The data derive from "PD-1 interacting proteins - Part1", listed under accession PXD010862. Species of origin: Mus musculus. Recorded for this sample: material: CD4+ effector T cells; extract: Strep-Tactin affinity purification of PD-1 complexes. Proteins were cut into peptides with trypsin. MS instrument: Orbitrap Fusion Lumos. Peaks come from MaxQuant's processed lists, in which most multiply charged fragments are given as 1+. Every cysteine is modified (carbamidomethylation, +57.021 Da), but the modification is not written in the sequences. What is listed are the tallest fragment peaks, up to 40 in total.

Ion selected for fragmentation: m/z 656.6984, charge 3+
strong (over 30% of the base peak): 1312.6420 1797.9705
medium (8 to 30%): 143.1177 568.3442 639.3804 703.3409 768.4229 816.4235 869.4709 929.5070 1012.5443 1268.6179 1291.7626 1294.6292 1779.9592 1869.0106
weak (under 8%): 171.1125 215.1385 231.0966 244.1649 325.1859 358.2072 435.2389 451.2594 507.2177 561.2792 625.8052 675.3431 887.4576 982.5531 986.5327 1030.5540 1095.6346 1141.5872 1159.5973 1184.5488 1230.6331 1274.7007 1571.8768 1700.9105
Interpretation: VAPEE[Methyl]HPVLLTEAPLNPK
Estimated confidence: 0.65
Alternative assignments: VAPE[Methyl]EHPVLLTEAPLNPK, 0.20
The fragments leave the site open.
Matched peaks, assuming the first: 143.1177 a2, 171.1125 b2, 215.1385 int(LT), 231.0966 int(TE), 244.1649 y2, 325.1859 int(PLN), 358.2072 y3, 435.2389 y8^2+, 507.2177 int(PEE[Methyl]H), 568.3442 y5, 639.3804 y6, 703.3409 int(PEE[Methyl]HPV), 768.4229 y7, 869.4709 y8, 982.5531 y9, 986.5327 b9, 1095.6346 y10, 1291.7626 y12, 1571.8768 y14, 1700.9105 y15, 1779.9592 y16-H2O, 1797.9705 y16, 1869.0106 y17